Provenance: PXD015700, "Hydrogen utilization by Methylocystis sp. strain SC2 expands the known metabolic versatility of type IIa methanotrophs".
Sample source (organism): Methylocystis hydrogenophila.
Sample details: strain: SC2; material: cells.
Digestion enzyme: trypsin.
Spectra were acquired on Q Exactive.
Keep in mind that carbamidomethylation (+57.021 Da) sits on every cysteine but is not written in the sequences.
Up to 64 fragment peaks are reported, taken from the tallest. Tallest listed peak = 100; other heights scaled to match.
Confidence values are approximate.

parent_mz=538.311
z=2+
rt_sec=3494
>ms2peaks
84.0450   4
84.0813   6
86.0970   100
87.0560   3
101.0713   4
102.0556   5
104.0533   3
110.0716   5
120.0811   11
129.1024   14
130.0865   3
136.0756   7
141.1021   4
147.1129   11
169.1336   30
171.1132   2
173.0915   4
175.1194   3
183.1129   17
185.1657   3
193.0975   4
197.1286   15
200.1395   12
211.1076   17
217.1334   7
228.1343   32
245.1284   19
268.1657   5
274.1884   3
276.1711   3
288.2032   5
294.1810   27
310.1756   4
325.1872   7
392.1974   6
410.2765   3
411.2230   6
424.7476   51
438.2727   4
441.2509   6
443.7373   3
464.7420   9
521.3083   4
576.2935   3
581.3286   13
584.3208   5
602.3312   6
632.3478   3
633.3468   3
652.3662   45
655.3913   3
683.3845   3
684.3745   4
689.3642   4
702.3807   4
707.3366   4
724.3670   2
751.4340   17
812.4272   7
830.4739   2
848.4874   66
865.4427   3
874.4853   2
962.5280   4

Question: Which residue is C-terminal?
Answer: The residue is lysine (K).

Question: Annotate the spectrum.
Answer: y1+ +K at 147.1129 | y2+ +Y at 310.1756 | y3+ +T at 411.2230 | y5+ +GL at 581.3286 | y6+ +A at 652.3662 | y7+ +V at 751.4340 | y8+ +P at 848.4874 | y8++ at 424.7476 | y9+ +N at 962.5280 | b2+ +IN at 228.1343 | b3+ +P at 325.1872 | y1-H2O+ at 129.1024 | y1-NH3+ at 130.0865 | y8-H2O+ at 830.4739 | b2-NH3+ at 211.1076 | a2+ at 200.1395 | internal PV-CO at 169.1336 | internal VA at 171.1132 | internal PV at 197.1286 | internal PVA at 268.1657 | internal PVAGL at 438.2727 | immonium K-NH3 at 84.0813 | immonium L/I at 86.0970 | immonium N at 87.0560 | immonium Y at 136.0756

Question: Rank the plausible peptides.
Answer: INPVAGLTYK [high]

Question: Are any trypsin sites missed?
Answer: It has none.

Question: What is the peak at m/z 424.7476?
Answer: m/z 424.7476 is assigned as y8++, that is, the last 8 residues (PVAGLTYK), charge 2+.